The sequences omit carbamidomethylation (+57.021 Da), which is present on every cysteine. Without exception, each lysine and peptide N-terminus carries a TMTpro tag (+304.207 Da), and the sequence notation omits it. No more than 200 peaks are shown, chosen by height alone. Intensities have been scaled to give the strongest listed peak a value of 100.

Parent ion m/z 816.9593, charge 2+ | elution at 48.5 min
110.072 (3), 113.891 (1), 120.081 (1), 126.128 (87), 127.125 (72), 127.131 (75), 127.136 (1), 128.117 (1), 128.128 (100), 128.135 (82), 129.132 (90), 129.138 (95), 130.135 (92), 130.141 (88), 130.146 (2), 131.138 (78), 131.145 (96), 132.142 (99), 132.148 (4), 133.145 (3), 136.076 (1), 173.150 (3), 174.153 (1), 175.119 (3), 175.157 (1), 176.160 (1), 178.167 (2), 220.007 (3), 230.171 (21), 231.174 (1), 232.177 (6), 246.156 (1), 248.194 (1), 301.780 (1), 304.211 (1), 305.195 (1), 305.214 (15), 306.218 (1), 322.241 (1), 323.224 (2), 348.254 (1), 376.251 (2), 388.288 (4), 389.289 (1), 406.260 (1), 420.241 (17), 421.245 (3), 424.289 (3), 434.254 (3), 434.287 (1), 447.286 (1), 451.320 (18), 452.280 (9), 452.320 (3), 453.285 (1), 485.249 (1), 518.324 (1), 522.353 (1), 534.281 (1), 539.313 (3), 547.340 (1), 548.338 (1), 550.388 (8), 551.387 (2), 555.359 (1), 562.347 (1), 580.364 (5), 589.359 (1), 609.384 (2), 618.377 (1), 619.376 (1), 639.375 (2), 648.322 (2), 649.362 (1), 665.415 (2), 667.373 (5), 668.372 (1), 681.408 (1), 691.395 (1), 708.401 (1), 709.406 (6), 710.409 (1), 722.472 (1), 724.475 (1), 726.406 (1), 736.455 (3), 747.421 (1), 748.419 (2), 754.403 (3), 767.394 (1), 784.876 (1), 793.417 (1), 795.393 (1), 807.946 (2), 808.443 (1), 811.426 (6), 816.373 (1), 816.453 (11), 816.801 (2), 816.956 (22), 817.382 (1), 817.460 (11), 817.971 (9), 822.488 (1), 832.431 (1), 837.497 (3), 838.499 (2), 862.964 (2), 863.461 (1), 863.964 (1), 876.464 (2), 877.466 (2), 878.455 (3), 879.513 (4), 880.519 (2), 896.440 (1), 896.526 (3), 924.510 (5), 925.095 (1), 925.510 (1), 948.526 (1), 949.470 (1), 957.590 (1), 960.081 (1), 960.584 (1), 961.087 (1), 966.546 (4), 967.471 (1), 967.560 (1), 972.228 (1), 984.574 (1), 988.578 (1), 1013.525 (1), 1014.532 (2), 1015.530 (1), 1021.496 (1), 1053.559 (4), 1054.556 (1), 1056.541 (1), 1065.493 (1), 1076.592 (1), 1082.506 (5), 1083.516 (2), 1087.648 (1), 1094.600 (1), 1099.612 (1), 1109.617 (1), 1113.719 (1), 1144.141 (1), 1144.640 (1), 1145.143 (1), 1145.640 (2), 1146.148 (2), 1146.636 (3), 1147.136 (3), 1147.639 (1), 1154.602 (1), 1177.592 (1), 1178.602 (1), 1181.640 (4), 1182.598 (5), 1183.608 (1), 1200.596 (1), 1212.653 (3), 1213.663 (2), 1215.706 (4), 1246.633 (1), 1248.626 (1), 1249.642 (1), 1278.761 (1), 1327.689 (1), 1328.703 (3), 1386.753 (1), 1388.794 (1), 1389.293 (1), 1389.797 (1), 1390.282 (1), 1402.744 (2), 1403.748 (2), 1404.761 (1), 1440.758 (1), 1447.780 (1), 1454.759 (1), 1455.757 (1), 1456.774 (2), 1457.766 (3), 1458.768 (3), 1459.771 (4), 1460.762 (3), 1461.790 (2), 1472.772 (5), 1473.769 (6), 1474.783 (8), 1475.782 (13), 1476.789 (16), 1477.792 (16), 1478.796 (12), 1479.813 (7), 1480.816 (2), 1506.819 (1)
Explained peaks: 451.320 y1; 580.364 y2; 709.406 y3; 822.488 y4; 879.513 y5; 966.546 y6; 1094.600 y7; 1181.640 y8; 452.280 b1; 539.313 b2; 667.373 b3; 754.403 b4; 811.426 b5; 924.510 b6; 1053.559 b7; 1182.598 b8; 434.287 y1-NH3; 562.347 y2-H2O; 691.395 y3-H2O; 948.526 y6-H2O; 1076.592 y7-H2O; 649.362 b3-H2O; 793.417 b5-H2O; 424.289 a1; 639.375 a3; 726.406 a4; 1154.602 a8; 807.946 p-H2O++; 816.956 p++; 120.081 Imm-F; 305.214 whole tag; 126.128 tag reporter; 127.125 tag reporter; 127.131 tag reporter; 127.136 tag reporter; 128.128 tag reporter; 128.135 tag reporter; 129.132 tag reporter; 129.138 tag reporter; 130.135 tag reporter; 130.141 tag reporter; 130.146 tag reporter; 131.138 tag reporter; 131.145 tag reporter; 132.142 tag reporter; 132.148 tag reporter; 133.145 tag reporter; 306.218 whole tag M+1; 452.320 y1 M+1; 453.285 b1 M+1; 668.372 b3 M+1; 710.409 y3 M+1; 808.443 p-H2O++ M+1; 817.460 p++ M+1; 880.519 y5 M+1; 925.510 b6 M+1; 1054.556 b7 M+1; 1183.608 b8 M+1
Putative IDs:
1. FSQSGIEEK: 0.99
Theoretical neutral mass: 1631.9016 Da
Precursor mass error: +1.5 ppm
Bonds covered: 8 of 8
Precursor neutral mass: 1631.904 Da
Stretches of unproven order: none

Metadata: The sample originates from Arabidopsis thaliana. Experimental condition: material: seedlings; medium: MS solid medium. The protease used was trypsin. The measurements used Q Exactive HF as the mass spectrometer and HCD for fragmentation.